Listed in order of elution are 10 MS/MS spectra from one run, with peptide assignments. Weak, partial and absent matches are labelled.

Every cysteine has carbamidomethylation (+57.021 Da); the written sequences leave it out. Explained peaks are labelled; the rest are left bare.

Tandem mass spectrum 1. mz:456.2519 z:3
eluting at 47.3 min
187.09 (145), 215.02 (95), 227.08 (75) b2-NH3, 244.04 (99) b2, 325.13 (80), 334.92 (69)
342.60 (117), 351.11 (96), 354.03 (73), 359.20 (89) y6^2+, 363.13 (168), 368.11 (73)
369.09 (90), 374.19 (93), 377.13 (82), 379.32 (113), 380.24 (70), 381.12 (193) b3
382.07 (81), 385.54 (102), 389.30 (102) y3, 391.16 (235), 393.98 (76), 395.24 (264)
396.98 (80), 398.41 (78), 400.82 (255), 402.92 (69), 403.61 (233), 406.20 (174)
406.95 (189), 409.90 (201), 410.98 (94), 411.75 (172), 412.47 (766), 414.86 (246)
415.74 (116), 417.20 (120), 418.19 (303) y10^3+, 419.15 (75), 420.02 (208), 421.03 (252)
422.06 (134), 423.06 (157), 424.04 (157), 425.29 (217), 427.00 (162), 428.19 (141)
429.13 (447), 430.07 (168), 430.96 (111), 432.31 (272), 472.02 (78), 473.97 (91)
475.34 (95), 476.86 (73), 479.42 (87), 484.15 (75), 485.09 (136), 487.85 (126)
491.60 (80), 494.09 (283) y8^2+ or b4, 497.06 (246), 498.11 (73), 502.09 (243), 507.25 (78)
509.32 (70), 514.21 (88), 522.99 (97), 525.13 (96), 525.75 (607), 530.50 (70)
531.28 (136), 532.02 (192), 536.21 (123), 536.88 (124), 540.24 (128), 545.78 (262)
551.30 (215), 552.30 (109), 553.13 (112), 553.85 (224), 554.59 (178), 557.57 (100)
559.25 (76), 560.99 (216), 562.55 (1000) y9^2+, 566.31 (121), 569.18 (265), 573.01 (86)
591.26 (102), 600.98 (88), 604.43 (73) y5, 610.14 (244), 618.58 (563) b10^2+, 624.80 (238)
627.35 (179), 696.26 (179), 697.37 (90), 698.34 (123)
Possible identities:
  DQHIRLKSQEL (prob. 95%)
Modifications: none
Share of listed intensity explained: 17%
Backbone bonds with an ion: 7 of 10
From protein: SWI/SNF and RSC complexes subunit ssr1 (ssr1, O13788)

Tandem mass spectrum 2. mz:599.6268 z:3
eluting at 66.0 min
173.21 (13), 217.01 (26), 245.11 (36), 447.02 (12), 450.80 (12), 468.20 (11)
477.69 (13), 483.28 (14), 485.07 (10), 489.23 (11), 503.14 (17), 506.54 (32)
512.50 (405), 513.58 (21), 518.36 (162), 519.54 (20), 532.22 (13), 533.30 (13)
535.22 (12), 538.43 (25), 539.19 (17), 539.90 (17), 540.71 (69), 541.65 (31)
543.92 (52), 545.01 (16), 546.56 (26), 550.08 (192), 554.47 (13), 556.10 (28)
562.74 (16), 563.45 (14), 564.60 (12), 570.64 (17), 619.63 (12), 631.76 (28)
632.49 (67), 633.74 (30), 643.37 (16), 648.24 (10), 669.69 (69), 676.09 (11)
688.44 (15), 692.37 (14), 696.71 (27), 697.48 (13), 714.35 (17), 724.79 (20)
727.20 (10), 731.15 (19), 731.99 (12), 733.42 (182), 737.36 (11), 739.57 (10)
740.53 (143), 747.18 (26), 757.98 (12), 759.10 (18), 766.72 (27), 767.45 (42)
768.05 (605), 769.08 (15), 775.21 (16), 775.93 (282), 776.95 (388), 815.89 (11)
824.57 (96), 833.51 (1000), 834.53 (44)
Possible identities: no confident match

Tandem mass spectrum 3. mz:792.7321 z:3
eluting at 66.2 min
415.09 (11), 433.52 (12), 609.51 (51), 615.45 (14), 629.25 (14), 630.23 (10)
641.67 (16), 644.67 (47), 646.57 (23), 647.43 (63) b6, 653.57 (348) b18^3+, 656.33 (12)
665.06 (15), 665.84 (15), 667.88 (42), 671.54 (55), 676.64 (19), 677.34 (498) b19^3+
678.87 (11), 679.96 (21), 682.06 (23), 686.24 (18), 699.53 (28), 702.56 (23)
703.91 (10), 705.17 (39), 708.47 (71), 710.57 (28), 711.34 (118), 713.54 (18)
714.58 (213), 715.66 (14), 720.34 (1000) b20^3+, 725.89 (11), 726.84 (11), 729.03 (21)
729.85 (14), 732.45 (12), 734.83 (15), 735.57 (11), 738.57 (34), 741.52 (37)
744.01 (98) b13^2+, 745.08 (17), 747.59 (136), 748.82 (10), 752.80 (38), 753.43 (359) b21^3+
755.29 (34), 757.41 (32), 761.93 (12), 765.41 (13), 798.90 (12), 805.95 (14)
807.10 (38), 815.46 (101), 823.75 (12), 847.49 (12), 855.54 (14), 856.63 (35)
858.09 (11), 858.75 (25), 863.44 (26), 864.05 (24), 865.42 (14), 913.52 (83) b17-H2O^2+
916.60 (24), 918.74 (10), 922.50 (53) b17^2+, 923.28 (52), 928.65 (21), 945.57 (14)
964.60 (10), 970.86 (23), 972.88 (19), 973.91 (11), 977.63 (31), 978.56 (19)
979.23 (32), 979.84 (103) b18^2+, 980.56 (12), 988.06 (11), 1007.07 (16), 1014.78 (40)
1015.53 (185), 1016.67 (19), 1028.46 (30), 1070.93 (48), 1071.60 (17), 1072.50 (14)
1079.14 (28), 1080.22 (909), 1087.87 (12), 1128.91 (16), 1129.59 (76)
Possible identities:
  DSTELTAKLRAYHAASQNAEVT (prob. 80%)
  something else (prob. 20%)

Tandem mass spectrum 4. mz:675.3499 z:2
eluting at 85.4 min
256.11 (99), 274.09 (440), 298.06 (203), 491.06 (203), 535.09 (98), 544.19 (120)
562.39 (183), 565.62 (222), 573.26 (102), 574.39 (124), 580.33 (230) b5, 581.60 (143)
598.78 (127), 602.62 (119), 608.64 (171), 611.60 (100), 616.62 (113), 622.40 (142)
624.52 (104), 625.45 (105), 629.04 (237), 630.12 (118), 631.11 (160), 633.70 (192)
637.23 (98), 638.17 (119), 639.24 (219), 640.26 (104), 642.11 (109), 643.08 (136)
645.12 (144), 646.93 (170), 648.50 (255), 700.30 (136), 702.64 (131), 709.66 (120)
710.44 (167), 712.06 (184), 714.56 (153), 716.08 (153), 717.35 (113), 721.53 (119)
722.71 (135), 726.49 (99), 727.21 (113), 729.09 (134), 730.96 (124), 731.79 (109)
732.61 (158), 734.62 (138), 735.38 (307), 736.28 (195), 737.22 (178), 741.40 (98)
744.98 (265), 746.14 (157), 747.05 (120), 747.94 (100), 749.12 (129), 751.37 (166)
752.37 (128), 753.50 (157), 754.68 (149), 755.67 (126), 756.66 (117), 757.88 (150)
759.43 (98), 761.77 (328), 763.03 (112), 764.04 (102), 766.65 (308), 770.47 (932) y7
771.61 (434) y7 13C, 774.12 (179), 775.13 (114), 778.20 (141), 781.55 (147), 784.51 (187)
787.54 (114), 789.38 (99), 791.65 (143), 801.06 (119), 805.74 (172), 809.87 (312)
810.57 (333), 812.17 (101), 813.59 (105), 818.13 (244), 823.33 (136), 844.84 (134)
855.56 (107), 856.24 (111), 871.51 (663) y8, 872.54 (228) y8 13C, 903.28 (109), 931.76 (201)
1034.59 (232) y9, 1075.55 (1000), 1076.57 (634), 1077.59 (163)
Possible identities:
  DSLYTPIENIGK (prob. 70%)
  something else (prob. 30%)

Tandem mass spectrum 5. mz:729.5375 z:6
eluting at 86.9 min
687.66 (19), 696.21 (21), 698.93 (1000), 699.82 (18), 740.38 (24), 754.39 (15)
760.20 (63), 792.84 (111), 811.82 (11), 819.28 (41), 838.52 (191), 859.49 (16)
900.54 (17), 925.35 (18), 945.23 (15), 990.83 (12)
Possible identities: unknown

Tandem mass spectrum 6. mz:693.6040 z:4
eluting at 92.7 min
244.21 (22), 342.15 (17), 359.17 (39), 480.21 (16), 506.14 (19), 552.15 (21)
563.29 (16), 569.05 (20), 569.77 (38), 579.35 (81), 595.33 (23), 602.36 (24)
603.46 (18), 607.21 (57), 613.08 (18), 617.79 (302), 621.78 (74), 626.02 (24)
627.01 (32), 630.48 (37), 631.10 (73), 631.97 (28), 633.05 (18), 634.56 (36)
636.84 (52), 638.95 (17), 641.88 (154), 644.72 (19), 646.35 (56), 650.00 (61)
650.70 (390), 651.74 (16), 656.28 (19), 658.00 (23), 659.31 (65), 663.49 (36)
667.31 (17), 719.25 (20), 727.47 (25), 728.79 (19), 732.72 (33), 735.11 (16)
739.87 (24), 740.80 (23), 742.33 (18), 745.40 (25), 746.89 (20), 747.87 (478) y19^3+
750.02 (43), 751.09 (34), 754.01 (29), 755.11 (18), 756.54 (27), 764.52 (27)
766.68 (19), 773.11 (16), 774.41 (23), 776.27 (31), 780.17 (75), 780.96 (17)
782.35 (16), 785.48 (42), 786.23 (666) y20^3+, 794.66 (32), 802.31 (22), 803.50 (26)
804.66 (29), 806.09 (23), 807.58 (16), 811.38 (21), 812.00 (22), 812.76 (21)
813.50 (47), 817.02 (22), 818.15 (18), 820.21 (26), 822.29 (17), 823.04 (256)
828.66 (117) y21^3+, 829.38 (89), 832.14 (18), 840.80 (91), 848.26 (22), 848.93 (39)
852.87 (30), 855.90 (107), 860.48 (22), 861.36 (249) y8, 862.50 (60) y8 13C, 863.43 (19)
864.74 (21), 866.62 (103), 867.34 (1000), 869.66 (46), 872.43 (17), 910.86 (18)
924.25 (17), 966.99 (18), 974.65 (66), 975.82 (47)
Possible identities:
  (+42.01)-MDQDYEELRAKFTKIGLNETTVK (prob. 80%)
  something else (prob. 20%)

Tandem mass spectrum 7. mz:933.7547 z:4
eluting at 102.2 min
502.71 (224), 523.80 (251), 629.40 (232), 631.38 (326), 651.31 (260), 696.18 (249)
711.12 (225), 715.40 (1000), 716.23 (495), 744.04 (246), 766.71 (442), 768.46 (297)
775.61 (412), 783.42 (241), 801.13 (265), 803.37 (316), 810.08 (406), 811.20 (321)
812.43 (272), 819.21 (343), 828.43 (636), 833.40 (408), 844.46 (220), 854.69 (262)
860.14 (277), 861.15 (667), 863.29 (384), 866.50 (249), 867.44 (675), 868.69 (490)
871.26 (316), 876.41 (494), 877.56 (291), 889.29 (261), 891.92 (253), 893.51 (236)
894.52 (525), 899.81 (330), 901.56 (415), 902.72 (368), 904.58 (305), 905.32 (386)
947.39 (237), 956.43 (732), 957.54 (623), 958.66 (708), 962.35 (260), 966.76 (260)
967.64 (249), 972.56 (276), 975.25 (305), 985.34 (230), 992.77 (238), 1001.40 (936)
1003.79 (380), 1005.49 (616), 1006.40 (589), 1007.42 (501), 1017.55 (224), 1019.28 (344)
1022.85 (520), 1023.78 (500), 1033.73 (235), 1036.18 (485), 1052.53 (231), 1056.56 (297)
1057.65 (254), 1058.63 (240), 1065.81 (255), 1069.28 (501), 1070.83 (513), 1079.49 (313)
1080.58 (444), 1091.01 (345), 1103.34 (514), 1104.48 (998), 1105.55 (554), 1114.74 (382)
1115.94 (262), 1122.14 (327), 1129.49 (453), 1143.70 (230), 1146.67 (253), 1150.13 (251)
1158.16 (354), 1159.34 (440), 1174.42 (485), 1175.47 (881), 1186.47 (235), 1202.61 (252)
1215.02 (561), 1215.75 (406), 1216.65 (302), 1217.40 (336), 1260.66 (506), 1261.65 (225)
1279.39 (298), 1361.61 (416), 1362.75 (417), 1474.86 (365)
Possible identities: unknown

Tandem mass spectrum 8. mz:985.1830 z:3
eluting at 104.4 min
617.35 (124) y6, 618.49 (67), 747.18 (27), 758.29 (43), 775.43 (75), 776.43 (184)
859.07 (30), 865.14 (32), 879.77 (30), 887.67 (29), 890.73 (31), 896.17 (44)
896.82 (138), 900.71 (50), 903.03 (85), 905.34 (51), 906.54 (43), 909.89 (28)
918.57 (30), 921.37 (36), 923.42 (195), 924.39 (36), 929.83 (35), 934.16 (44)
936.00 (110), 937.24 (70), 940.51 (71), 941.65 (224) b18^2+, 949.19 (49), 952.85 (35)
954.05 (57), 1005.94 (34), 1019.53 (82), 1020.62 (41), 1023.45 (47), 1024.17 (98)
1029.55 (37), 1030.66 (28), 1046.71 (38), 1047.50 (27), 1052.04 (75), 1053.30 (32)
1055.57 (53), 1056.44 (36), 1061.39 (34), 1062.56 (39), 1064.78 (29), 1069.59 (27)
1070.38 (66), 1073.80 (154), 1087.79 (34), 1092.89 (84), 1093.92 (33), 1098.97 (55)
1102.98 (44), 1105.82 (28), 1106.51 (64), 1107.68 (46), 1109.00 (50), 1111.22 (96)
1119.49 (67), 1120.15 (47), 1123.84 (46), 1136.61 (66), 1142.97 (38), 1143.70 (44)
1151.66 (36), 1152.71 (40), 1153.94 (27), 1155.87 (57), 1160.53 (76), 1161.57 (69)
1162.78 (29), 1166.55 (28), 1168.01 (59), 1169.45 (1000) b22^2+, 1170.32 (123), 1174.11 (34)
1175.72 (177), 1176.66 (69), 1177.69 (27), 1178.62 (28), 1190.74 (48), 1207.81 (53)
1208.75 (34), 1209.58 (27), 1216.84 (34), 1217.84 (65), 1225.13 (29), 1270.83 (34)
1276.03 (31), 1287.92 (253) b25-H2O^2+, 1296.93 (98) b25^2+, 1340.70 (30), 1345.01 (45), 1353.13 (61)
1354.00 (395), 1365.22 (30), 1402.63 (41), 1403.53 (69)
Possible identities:
  DEIYVNGGSILPHKSISANIEVPGTIVM (prob. 90%)
Modifications: none
Share of listed intensity explained: 24%
Backbone bonds with an ion: 3 of 27
From protein: Mannose-1-phosphate guanyltransferase (mpg1, O74484)

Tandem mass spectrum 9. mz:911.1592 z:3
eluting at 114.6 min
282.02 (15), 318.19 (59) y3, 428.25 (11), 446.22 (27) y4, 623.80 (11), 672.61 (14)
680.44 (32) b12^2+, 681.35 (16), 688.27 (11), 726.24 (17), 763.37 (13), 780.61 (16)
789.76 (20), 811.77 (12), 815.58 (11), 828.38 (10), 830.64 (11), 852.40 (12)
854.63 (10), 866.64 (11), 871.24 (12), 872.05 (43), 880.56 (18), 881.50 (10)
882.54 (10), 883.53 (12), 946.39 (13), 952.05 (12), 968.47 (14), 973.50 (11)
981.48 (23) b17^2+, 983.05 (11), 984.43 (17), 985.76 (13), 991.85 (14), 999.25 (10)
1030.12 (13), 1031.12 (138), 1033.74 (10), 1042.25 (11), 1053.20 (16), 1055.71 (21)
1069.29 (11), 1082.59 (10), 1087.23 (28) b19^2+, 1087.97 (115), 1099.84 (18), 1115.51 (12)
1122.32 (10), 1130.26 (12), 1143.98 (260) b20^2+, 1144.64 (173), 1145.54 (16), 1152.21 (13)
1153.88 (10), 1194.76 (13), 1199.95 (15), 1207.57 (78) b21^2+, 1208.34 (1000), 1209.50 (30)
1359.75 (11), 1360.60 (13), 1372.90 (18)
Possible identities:
  DIPFRELAFNGVPFRSNVLLQPTT (prob. 90%)
Modifications: none
Share of listed intensity explained: 19%
Backbone bonds with an ion: 5 of 23
From protein: FACT complex subunit spt16 (spt16, O94267)

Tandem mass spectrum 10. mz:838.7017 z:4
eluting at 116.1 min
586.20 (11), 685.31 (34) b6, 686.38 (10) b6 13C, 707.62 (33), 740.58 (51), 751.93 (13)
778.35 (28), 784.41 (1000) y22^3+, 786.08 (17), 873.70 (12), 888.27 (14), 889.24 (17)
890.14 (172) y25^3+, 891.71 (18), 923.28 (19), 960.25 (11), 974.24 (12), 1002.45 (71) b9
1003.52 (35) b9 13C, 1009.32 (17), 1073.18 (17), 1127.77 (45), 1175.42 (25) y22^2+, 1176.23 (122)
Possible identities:
  DLVEEVFGIPPTDVGIFSVNKENASKVHVVL (prob. 60%)
  something else (prob. 40%)

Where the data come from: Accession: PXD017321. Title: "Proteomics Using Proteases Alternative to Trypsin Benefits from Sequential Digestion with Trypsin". The sample originates from Schizosaccharomyces pombe OY26. Sample details: strain: oy26; material: whole cell lysate; extract: in-gel digest with AspN. The peptides come from proteins digested with Asp-N. Instrument = LTQ Orbitrap Elite; fragmentation = CID. The fragment scans are low resolution (about ±0.5 m/z).